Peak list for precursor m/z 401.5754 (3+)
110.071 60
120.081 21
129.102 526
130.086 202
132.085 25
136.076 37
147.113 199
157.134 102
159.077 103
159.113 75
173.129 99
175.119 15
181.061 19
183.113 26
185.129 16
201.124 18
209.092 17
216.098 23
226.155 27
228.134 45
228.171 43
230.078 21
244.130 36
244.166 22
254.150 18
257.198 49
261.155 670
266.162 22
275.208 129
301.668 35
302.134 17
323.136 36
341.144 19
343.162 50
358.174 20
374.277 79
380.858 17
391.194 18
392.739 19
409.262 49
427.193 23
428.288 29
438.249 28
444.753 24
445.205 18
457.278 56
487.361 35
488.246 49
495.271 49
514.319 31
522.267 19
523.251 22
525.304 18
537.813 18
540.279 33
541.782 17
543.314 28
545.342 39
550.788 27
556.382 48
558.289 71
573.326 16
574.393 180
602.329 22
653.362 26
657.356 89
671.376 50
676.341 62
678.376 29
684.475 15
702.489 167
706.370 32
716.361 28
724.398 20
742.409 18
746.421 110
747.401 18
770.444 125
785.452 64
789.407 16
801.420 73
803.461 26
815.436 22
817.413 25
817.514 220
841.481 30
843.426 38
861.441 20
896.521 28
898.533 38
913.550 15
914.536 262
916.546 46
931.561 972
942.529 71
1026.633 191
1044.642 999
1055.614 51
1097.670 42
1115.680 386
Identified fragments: {"y1": 147.11, "y2": 275.21, "y3": 374.28, "y4": 487.36, "y5": 574.39, "y6": 702.49, "y7": 817.51, "y7 2+": 409.26, "y8": 931.56, "y9": 1044.64, "y10": 1115.68, "b2": 159.08, "b7": 716.36, "y1-H2O": 129.10, "y1-NH3": 130.09, "y2-H2O": 257.20, "y5-H2O": 556.38, "y6-H2O": 684.48, "y8-H2O": 913.55, "y8-NH3": 914.54, "y8-H2O 2+": 457.28, "y9-H2O": 1026.63, "y10-H2O": 1097.67, "b3-H2O": 254.15, "a3": 244.17, "int AI-CO": 157.13, "int SI-CO": 173.13, "int SI-H2O": 183.11, "int AI": 185.13, "int SI": 201.12, "int IN": 228.13, "int VK": 228.17, "int ND": 230.08, "int DK": 244.13, "int IND": 343.16, "int NDK": 358.17, "int KSIV": 428.29, "int NDKS": 445.21}
Rank 1: SAINDKSIVKK, almost certain
Formula: C52H95N15O17
Mass error: +1.1 ppm
Explained intensity: 66%
Cleavages seen: 10 of 10
Protein match: HAUS augmin-like complex subunit 8 (HAUS8, Q9BT25)
Organism: Homo sapiens
Stretches of unproven order: none

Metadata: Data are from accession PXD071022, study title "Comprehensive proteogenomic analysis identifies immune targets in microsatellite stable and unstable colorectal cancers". The biological source of the sample is Homo sapiens. Peptides analyzed as is, no protease digest. Instrument for these spectra: Orbitrap Ascend.